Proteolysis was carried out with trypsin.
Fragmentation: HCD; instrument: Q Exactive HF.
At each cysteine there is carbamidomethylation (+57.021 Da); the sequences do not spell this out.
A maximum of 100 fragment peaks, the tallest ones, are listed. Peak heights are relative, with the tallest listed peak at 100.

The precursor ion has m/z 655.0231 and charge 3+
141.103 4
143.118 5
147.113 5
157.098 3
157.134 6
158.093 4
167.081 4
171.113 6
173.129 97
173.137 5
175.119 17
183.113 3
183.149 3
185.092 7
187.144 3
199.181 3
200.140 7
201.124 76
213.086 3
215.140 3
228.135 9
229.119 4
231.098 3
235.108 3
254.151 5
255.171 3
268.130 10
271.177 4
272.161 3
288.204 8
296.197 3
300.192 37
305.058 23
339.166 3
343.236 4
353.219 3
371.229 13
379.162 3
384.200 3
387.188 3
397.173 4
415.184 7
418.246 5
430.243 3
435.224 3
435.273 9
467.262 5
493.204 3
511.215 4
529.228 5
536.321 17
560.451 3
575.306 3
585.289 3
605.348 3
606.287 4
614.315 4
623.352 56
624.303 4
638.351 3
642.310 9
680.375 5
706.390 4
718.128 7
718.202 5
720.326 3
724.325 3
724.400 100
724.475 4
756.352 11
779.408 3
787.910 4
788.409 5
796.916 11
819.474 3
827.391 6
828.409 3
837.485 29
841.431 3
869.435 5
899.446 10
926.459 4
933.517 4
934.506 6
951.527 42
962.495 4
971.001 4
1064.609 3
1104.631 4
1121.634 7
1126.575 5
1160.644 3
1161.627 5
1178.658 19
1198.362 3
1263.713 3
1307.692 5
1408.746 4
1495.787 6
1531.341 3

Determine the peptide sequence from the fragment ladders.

For the precursor at m/z 655.0231 in charge state 3+, the neutral mass is 1962.047 Da.

y series | from C-terminus | start H2O + H+ (19.018):
y1 175.119: +156.101 = R
y2 288.204: +113.085 = L/I
y3 435.273: +147.069 = F
y4 536.321: +101.048 = T
y5 623.352: +87.031 = S
y6 724.400: +101.048 = T
y7 837.485: +113.085 = L/I
y8 951.527: +114.042 = N
y9 1064.609: +113.082 = L/I
y10 1121.634: +57.025 = G
y11 1178.658: +57.024 = G
y12 1307.692: +129.034 = E
y13 1408.746: +101.054 = T
y14 1495.787: +87.041 = S
End of the y ladder to MH+: 467.27 = an unread stretch

b series from the N-terminal end, starting value H+ (1.007):
b2 201.124: +200.117 = possibly L/I + S, or T + V (order not shown)
b3 300.192: +99.068 = V
b4 371.229: +71.037 = A
b? 899.446: +528.217 = an unread stretch
b? 1126.575: +227.129 = possibly A + R, or L/I + N, or Q + V (order not shown)

Joining the ladders at b 371.229 and y 1495.787: 97.05 = P

So far the sequence reads [200.117]VAPSTEGGLNLTSTFLR, with masses in place of the unread parts. Any L could be I.

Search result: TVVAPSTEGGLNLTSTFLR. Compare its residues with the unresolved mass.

200.117: TV, 200.116 by calculation
The peptide's calculated mass is 1962.042 Da.

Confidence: 99%
Matched peaks: internal VA-CO = 143.12, internal PS-CO = 157.10, y1-NH3 = 158.09, internal PS-H2O = 167.08, internal VA = 171.11, a2 = 173.13, y1 = 175.12, b2-H2O = 183.11, internal PS = 185.09, internal LT-CO = 187.14, internal LN-CO = 200.14, b2 = 201.12, internal TE-H2O = 213.09, internal LT = 215.14, internal LN = 228.14, internal TE = 231.10, y2-NH3 = 271.18, y2 = 288.20, b3 = 300.19, a4 = 343.24, b4-H2O = 353.22, b4 = 371.23, internal PSTE = 415.18, y3-NH3 = 418.25, y3 = 435.27, y8-H2O++ = 467.26, internal PSTEGG = 529.23, y4 = 536.32, y5-H2O = 605.35, y5 = 623.35, b7-H2O = 638.35, y6-H2O = 706.39, y6 = 724.40, y15-H2O++ = 787.91, y15-NH3++ = 788.41, y15++ = 796.92, y7-H2O = 819.47, y7 = 837.49, b10 = 899.45, y8-H2O = 933.52, y8-NH3 = 934.51, y8 = 951.53, y9 = 1064.61, y10 = 1121.63, b12 = 1126.58, y11-H2O = 1160.64, y11-NH3 = 1161.63, y11 = 1178.66, y12 = 1307.69, y13 = 1408.75, y14 = 1495.79